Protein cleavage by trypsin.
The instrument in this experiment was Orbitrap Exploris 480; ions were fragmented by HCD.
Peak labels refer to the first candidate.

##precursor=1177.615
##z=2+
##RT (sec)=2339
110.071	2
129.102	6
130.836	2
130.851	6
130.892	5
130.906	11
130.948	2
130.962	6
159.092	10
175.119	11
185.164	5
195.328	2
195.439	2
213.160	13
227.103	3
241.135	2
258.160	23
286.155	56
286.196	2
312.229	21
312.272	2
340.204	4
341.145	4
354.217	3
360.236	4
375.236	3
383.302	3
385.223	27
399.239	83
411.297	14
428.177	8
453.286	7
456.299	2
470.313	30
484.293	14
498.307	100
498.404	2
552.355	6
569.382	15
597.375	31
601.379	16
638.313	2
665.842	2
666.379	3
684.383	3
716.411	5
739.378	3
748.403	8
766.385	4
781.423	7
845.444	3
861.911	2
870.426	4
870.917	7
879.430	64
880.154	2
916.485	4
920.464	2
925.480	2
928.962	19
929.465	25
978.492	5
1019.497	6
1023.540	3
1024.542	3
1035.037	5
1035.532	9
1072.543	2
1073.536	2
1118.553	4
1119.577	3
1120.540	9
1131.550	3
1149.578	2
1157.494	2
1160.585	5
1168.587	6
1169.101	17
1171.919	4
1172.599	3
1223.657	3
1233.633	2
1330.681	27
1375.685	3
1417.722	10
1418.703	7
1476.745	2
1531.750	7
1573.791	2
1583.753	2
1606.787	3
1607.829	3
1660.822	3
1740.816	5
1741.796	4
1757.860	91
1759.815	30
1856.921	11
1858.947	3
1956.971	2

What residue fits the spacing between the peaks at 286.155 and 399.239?
Observed difference: 113.084. Matching residue: leucine or isoleucine (L/I). Residue mass: 113.084.

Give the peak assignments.
y1 +R: 175.12
y3 +GK: 360.24
y5 +LQ: 601.38
y6 +D: 716.41
y7 +E: 845.44
y8 +A: 916.49
y9 +C: 1019.50
y10 +T: 1120.54
y11 +I: 1233.63
y12 +P: 1330.68
y12(2+): 665.84
y13 +S: 1417.72
y14 +N: 1531.75
y14(2+): 766.39
y16 +PE: 1757.86
y16(2+): 879.43
y17 +V: 1856.92
y17(2+): 928.96
y18(2+) +V: 978.49
y19(2+) +L: 1035.04
b2 +WV: 286.16
b3 +L: 399.24
b4 +V: 498.31
b5 +V: 597.38
b9: 1024.54
y16-NH3: 1740.82
y16-H2O(2+): 870.43
y16-NH3(2+): 870.92
a2: 258.16
a4: 470.31
a5: 569.38
parent-NH3(2+): 1169.10
VL-CO internal: 185.16
VL internal: 213.16
PE internal: 227.10
VLV internal: 312.23
PEN internal: 341.15
VLVV internal: 411.30
PENS internal: 428.18
PENSPI internal: 638.31
imm(W): 159.09
y17(2+) 13C: 929.47
y19(2+) 13C: 1035.53

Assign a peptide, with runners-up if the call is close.
WVLVVPENSPITCAEDLQGKR
Match probability: 99%

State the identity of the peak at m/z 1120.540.
m/z 1120.540 is identified as y10, representing the last 10 residues (TCAEDLQGKR), charge 1+.

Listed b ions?
b2, b3, b4, b5 and b9.

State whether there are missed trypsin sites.
Missed cleavage count: 1; located after K20.